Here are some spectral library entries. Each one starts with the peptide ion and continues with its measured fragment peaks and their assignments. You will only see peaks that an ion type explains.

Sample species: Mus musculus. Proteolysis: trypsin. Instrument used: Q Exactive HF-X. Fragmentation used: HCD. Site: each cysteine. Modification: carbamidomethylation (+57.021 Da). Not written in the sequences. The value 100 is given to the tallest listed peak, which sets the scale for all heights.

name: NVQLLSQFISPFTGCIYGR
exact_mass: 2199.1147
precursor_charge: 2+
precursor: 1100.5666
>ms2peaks
101.071 [15] imm Q
175.120 [7] y1
186.124 [37] a2
214.119 [27] b2
214.156 [5] internal-QL-28
228.134 [7] internal-VQ
232.141 [20] y2
242.150 [17] internal-QL
298.178 [8] internal-ISP
325.151 [6] b3-17
341.219 [8] internal-VQL
342.177 [63] b3
355.235 [9] internal-QLL
395.205 [15] y3
427.268 [5] a4
438.229 [5] b4-17
455.262 [73] b4
540.353 [6] a5
551.319 [19] b5-17
568.345 [28] b5
638.355 [8] b6-17
655.377 [8] b6
725.343 [16] y6
765.431 [6] b7-18
766.418 [6] b7-17
783.437 [8] b7
826.394 [11] y7
913.477 [9] b8-17
930.502 [23] b8
1025.574 [5] b9-18
1026.561 [7] b9-17
1043.583 [6] b9
1070.511 [86] y9
1112.617 [5] b10-18
1130.619 [7] b10
1140.529 [5] y10-17
1157.542 [100] y10
1270.627 [44] y11
1417.695 [40] y12
1545.749 [14] y13
1632.793 [35] y14
1745.869 [9] y15
Match confidence: very high